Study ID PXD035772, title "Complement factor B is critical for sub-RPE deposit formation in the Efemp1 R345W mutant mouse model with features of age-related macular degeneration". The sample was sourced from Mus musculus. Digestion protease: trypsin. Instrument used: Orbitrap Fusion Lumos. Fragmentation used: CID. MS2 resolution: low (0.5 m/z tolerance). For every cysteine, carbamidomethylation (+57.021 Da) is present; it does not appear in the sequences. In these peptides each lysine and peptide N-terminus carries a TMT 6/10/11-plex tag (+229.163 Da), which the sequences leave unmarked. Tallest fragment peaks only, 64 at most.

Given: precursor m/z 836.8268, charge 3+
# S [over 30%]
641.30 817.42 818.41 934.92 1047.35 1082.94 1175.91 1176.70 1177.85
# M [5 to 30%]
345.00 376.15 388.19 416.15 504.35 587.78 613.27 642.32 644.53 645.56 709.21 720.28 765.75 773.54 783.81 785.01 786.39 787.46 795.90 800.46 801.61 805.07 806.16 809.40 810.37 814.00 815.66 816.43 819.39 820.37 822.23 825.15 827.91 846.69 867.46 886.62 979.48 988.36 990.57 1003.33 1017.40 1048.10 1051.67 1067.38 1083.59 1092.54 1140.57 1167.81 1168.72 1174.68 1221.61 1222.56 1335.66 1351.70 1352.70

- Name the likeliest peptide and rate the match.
  1) DAPQPQILELKPSEQK - 99%

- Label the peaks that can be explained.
  345.00	b1
376.15	y1
388.19	a2
416.15	b2
504.35	y2
587.78	y6 2+
641.30	b4
644.53	y7 2+
709.21	y8 2+
720.28	y4
765.75	y9 2+
800.46	y5-NH3
817.42	y5
818.41	y5 13C
822.23	y10 2+
846.69	b11 2+
934.92	y12 2+
979.48	b7
1003.33	b14 2+
1047.35	y14 2+
1067.38	b15 2+
1082.94	y15 2+
1092.54	b8
1174.68	y6
1221.61	b9
1222.56	b9 13C

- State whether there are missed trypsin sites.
  No missed sites.

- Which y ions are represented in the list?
  y1, y2, y4, y5, y6, y7, y8, y9, y10, y12, y14 and y15.